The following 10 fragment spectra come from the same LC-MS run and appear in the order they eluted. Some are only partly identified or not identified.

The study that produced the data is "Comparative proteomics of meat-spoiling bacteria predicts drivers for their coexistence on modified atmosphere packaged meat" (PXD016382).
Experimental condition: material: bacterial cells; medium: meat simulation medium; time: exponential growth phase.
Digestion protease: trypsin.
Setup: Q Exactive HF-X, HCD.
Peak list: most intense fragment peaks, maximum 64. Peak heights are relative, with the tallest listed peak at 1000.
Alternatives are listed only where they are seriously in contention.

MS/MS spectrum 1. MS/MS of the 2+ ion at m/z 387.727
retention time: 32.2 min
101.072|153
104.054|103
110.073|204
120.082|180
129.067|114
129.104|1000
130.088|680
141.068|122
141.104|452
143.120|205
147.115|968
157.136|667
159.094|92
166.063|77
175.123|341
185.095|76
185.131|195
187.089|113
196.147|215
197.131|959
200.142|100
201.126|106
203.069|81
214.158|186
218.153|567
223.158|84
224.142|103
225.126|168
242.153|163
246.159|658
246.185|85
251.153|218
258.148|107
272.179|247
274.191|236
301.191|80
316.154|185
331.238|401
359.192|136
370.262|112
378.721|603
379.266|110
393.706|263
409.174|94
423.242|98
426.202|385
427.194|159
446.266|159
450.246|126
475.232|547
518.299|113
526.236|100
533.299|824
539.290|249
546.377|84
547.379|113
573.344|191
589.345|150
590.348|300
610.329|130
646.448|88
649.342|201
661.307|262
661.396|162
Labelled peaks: 101.07 -> a1; 129.10 -> y1-H2O; 130.09 -> y1-NH3; 147.12 -> y1; 200.14 -> y2-H2O; 201.13 -> y2-NH3; 214.16 -> a2; 218.15 -> y2; 224.14 -> b2-H2O; 225.13 -> b2-NH3; 242.15 -> b2; 258.15 -> y5-H2O 2+; 301.19 -> a3; 316.15 -> int. LSD; 331.24 -> y3; 378.72 -> precursor-H2O 2+; 426.20 -> b4-H2O; 446.27 -> y4; 533.30 -> y5; 539.29 -> b5-H2O; 610.33 -> b6-H2O
Proposed sequence: QLSDLAK [90%]

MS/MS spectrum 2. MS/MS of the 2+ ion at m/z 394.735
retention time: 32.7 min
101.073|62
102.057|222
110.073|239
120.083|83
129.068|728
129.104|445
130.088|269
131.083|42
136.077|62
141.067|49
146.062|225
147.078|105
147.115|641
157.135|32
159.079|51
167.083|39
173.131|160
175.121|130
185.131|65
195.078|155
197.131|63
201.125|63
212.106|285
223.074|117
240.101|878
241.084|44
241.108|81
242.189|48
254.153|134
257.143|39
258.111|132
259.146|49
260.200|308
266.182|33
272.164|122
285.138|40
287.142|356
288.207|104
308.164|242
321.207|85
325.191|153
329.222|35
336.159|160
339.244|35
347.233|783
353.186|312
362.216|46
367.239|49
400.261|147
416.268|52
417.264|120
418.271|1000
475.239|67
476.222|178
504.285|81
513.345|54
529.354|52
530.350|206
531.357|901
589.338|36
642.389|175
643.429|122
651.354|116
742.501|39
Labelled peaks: 101.07 -> immonium Q; 102.06 -> a1; 129.10 -> y1-H2O; 130.09 -> y1-NH3; 131.08 -> int. AS-CO; 141.07 -> int. AS-H2O; 147.12 -> y1; 157.14 -> int. LA-CO; 159.08 -> int. AS; 185.13 -> int. LA; 201.13 -> y4-NH3 2+; 240.10 -> b2-H2O; 241.08 -> b2-NH3; 242.19 -> y2-H2O; 254.15 -> int. LAS-H2O; 258.11 -> b2; 260.20 -> y2; 266.18 -> y5 2+; 272.16 -> int. LAS; 321.21 -> y6-H2O 2+; 329.22 -> y3-H2O; 347.23 -> y3; 353.19 -> b3-H2O; 400.26 -> y4-H2O; 418.27 -> y4; 513.35 -> y5-H2O; 531.36 -> y5; 642.39 -> y6-NH3
Proposed sequence: EQLASLK [90%]
Probable second peptide in the scan: ANGAEVLINRK, charge 3, m/z 395.57; its peaks: 417.26 -> y3; 530.35 -> y4; 643.43 -> y5; 742.50 -> y6

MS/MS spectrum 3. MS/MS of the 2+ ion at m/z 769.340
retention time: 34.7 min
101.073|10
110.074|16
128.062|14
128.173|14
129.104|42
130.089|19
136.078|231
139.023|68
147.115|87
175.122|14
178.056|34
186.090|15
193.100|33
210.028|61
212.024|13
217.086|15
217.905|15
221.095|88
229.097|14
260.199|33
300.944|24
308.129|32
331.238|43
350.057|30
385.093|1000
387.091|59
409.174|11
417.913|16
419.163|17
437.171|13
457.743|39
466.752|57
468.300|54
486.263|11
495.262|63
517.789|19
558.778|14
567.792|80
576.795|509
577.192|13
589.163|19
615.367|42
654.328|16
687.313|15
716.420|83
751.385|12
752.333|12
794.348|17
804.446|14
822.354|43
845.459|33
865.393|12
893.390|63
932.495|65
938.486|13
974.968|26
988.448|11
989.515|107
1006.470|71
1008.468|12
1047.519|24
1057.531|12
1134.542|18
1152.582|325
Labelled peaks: -
Proposed sequence: unidentified

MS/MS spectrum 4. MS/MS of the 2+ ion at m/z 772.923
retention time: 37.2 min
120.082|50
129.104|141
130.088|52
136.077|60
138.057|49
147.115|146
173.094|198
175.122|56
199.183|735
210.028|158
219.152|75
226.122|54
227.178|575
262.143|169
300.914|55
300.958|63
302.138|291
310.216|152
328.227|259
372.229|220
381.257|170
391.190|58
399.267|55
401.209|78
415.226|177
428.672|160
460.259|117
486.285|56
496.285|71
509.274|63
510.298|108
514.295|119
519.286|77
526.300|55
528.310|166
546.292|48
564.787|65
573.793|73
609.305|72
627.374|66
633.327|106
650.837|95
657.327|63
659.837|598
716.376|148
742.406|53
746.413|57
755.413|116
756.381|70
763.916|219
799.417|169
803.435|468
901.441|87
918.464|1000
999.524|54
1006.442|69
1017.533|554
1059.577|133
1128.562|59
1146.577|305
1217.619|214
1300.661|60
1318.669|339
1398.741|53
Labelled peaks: -
Proposed sequence: not identified

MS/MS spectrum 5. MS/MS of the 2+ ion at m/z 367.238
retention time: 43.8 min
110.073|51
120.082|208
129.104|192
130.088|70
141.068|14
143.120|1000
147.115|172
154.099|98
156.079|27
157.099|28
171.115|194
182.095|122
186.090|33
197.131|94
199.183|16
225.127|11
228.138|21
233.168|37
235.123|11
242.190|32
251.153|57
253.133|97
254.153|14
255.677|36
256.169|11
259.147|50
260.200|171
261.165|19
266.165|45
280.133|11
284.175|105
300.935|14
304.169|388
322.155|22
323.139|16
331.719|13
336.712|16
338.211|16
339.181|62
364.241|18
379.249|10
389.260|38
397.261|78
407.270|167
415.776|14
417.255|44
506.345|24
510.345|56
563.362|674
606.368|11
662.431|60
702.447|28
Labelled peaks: 120.08 -> immonium F; 129.10 -> y1-H2O; 130.09 -> y1-NH3; 143.12 -> a2; 147.12 -> y1; 157.10 -> int. VG; 171.12 -> b2; 228.14 -> b3; 233.17 -> int. FL-CO; 242.19 -> y2-H2O; 256.17 -> int. VGV; 260.20 -> y2; 261.17 -> int. FL; 304.17 -> int. GVF; 331.72 -> y6 2+; 389.26 -> y3-H2O; 407.27 -> y3; 417.26 -> int. GVFL; 506.35 -> y4; 563.36 -> y5; 662.43 -> y6
Proposed sequence: AVGVFLK [95%]

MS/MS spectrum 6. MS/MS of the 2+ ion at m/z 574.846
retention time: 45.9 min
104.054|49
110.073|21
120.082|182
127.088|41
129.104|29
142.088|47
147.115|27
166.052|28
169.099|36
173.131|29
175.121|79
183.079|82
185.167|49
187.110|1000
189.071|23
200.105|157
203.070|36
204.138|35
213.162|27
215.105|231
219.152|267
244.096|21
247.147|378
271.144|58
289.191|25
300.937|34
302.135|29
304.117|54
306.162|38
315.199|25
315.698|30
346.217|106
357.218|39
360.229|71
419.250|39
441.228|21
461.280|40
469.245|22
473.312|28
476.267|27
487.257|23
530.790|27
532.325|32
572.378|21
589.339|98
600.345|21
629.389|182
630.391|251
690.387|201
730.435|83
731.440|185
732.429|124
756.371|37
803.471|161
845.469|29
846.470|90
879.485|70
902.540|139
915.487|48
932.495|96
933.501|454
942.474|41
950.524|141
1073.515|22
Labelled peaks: 120.08 -> immonium F; 129.10 -> y1-H2O; 147.12 -> y1; 185.17 -> int. VI-CO; 187.11 -> y2-NH3; 204.14 -> y2; 213.16 -> int. VI; 219.15 -> a2; 247.15 -> b2; 346.22 -> b3; 360.23 -> y4; 461.28 -> y5; 589.34 -> y7; 690.39 -> y8; 803.47 -> y9; 902.54 -> y10
Proposed sequence: VFVITGATGVGK [99%]
Probable second peptide in the scan: DVSDTPIIMR, charge 2, m/z 573.80; its peaks: 175.12 -> y1; 215.11 -> b2; 306.16 -> y2; 419.25 -> y3; 629.39 -> y5; 730.44 -> y6; 845.47 -> y7; 932.50 -> y8

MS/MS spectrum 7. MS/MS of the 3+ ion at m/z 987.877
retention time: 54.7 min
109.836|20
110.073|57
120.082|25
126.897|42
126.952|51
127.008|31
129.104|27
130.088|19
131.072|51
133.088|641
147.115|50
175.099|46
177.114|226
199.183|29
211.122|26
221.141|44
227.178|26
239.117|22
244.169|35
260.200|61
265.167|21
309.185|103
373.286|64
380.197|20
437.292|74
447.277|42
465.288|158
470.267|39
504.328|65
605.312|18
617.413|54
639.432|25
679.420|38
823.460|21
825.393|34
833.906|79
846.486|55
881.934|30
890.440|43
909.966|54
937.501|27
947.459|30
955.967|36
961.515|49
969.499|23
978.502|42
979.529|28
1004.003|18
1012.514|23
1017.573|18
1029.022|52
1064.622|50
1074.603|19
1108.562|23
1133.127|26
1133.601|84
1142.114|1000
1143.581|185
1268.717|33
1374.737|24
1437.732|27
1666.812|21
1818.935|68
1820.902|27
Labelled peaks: -
Proposed sequence: unknown

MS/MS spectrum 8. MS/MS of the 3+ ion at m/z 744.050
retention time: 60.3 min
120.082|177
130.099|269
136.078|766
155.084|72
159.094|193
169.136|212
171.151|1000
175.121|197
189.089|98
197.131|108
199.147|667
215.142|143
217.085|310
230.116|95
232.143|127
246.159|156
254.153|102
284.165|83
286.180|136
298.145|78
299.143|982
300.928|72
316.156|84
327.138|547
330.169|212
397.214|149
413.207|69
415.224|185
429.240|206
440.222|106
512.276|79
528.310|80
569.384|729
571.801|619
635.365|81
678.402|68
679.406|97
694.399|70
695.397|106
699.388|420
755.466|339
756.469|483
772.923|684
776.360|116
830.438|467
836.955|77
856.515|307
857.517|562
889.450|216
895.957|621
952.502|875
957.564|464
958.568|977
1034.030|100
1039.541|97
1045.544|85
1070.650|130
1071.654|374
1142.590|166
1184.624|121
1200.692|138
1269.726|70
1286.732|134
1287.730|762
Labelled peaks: 120.08 -> immonium F; 136.08 -> immonium Y; 175.12 -> y1; 299.14 -> a2; 327.14 -> b2; 440.22 -> b3; 699.39 -> y12 2+; 772.92 -> y13 2+; 830.44 -> y14 2+; 895.96 -> y15 2+; 952.50 -> y16 2+; 1034.03 -> y17 2+; 1184.62 -> y10-NH3
Proposed sequence: YYLMDFPVLLNGETENRR [90%]
Probable second peptide in the scan: VVSELTTWPLLAR, charge 2, m/z 742.94; its peaks: 199.15 -> b2; 246.16 -> y2; 286.18 -> b3; 415.22 -> b4; 528.31 -> b5; 569.38 -> y5; 755.47 -> y6; 856.52 -> y7; 957.56 -> y8; 1070.65 -> y9; 1286.73 -> y11

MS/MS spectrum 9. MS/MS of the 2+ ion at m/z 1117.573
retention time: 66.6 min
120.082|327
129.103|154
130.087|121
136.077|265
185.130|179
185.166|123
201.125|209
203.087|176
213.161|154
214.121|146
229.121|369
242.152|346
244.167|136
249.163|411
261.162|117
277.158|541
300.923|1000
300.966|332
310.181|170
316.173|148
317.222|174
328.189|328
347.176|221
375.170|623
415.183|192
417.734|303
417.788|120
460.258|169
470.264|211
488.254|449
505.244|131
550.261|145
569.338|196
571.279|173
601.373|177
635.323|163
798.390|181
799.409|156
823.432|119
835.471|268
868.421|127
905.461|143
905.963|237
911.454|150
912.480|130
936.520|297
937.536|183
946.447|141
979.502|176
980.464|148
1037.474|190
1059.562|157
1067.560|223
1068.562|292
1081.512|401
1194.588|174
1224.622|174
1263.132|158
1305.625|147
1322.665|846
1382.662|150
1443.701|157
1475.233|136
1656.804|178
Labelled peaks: -
Proposed sequence: none found

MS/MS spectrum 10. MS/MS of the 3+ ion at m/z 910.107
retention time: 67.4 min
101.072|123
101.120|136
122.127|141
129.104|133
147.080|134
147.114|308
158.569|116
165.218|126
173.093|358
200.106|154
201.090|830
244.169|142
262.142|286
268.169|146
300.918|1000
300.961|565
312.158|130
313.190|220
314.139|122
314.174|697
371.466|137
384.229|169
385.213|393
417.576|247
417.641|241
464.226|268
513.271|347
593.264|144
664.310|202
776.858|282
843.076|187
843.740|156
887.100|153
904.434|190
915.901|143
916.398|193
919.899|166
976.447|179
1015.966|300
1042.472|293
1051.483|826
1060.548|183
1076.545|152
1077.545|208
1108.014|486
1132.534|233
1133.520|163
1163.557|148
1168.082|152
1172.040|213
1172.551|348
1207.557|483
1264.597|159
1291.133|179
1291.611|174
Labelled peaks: -
Proposed sequence: no reliable match